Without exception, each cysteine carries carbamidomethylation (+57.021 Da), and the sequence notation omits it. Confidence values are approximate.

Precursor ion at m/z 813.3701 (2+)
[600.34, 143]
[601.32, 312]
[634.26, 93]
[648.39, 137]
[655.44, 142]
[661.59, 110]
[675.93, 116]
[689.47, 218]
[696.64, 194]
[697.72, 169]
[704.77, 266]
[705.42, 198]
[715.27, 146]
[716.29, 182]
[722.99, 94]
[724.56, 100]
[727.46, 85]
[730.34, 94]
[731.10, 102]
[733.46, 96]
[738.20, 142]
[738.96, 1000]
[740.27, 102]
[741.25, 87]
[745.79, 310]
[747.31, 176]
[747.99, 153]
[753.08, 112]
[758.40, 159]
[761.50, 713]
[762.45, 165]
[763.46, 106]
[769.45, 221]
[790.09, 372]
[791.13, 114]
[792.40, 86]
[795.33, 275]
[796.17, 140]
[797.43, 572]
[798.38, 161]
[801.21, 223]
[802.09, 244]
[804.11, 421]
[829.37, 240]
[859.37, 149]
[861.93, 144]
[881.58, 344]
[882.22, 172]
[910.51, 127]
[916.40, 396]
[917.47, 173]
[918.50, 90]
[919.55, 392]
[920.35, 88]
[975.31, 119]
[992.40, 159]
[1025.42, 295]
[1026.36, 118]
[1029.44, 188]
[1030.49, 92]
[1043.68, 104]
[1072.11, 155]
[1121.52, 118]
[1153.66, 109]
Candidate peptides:
1. MNQNLDIYEQQVM [very likely, 90%]
Formula: C68H108N18O24S2
Calculated monoisotopic mass: 1624.7225 Da
Error: +1.9 ppm
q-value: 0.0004
Taxon: Homo sapiens
Measured neutral mass: 1624.726 Da
Peptide ends: one end was not made by the enzyme
Order taken from the database: M1-L5, Q10-M13
Fragment matches:
  601.32 b5
  634.26 y5
  716.29 b6
  797.43 y6
  798.38 y6 13C
  804.11 parent-H2O 2+
  829.37 b7
  910.51 y7
  992.40 b8
  1025.42 y8
  1026.36 y8 13C
  1121.52 b9

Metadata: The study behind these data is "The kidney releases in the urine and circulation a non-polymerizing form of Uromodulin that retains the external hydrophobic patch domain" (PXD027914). The sample comes from Homo sapiens. The study asks whether a non-polymerizing form of uromodulin that keeps the external hydrophobic patch (THP+EHP) exists in urine and serum. Uromodulin was immunoprecipitated from human urine (after removing polymerizing THP) or from serum and digested with trypsin or chymotrypsin to map its C terminus by LC-MS/MS with different fragmentation modes. Sample details: method: Orbitrap Fusion Lumos, chymotrypsin digest, CID. Proteins were subjected to digestion with chymotrypsin. The data were collected using CID fragmentation. MS2 resolution: low (0.5 m/z tolerance).